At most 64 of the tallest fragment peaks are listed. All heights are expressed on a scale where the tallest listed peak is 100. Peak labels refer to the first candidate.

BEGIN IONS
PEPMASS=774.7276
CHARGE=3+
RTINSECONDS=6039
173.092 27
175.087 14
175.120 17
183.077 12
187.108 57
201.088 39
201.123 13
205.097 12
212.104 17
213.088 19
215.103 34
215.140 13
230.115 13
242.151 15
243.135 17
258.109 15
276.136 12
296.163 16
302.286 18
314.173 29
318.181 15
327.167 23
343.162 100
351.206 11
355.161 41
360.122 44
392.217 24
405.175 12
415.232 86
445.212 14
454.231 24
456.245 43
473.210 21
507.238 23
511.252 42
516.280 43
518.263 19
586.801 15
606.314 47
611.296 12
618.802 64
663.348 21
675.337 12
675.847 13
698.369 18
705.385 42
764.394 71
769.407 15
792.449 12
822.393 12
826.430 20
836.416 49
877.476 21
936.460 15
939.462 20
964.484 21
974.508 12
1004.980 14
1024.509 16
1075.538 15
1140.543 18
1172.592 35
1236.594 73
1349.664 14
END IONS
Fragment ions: 343.162 b3; 415.232 y4; 1236.594 y11; 764.394 y7; 618.802 y11(2+); 187.108 a2; 360.122 int(PDM(+15.99)); 516.280 y5; 456.245 b4; 201.088 int(EA); 1172.592 y11-CH4SO; 215.103 b2; 314.173 int(LEA); 173.092 int(EA-CO); 663.348 y6; 473.210 int(LPDM(+15.99)); 877.476 y8; 826.430 b8; 213.088 int(PD); 698.369 b6; 243.135 int(LE); 212.104 int(PN); 1024.509 y9; 296.163 int(LEA-H2O); 586.801 y11-CH4SO(2+); 1075.538 y10-CH4SO; 258.109 int(EAG); 242.151 int(QI); 318.181 y3; 769.407 b7; 1349.664 y12; 215.140 int(IT); 276.136 int(AGF); 205.097 int(GF); 405.175 int(EAGF); 183.077 int(EA-H2O); 675.337 y12(2+)
Top candidate: DVQILEAGFLPDM(+15.99)ITFTPNGK (confidence 98%)
Mods: oxidation on M13; Calculated mass: 2321.1613 Da; Intensity explained: 65%; Bond coverage: 15 of 20; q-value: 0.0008

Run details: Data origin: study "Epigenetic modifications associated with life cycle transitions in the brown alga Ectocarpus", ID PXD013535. The analysed material came from Ectocarpus siliculosus. The sample: strain: Ec32; material: histones from isolated nuclei; extract: acid-extracted histones, SDS-PAGE gel band, protease digest. Protease used: trypsin. Spectra were recorded on Q Exactive HF-X using HCD fragmentation.